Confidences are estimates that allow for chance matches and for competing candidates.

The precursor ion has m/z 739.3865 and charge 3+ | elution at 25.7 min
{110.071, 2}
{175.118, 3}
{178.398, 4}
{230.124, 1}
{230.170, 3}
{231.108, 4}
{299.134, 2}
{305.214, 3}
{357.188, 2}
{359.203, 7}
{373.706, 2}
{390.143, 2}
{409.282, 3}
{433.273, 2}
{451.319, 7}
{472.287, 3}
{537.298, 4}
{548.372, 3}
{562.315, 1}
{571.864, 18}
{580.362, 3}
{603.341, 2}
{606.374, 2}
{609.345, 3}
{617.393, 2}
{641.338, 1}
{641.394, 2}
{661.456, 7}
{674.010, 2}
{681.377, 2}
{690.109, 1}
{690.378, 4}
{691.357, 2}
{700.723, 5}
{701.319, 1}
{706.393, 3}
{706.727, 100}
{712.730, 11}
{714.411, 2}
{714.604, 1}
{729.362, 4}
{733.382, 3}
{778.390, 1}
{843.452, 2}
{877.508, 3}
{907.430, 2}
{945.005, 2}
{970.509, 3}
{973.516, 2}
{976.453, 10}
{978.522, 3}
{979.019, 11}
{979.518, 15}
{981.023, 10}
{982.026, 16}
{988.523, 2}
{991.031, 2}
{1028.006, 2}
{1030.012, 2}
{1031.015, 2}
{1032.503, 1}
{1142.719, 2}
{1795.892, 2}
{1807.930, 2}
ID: (tmtpro)-QEESES(ph)PVERPLK(tmtpro)
Match confidence: 99%
Calculated mass: 2215.1383 Da | Precursor mass error: -0.3 ppm | Share of listed intensity explained: 51% | Backbone bonds with an ion: 9 of 12 | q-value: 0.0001 | Protein match: SRSF protein kinase 1 (SRPK1, Q96SB4) | Location: 306-318 | Observed mass: 2215.138 Da | Residues whose order the peaks leave open: P7-E9, P11-L12
Matched peaks: 451.319 is y1 +K(tmtpro), 661.456 is y3 +PL, 409.282 is y4^2 +R, 1142.719 is y7 +PVE, 571.864 is y7^2, 433.273 is b1 +(tmtpro)-Q, 562.315 is b2 +E, 691.357 is b3 +E, 778.390 is b4 +S, 907.430 is b5 +E, 606.374 is y8-H3PO4^2, 714.411 is y10-H3PO4^2, 843.452 is y12-H3PO4^2, 976.453 is b6-H3PO4, 729.362 is b10-H3PO4^2, 706.727 is precursor-H3PO4^3, 733.382 is precursor-H2O^3, 305.214 is whole tag

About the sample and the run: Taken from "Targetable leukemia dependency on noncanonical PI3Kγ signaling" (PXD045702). Source organism: Homo sapiens. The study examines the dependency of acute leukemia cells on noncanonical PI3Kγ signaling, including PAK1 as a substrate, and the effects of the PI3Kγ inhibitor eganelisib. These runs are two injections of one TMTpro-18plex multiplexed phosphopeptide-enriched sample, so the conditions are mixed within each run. The sample: extract: phosphopeptide enrichment (Fe-NTA). Proteins were digested with trypsin. The measurements used Orbitrap Fusion Lumos as the mass spectrometer and HCD for fragmentation.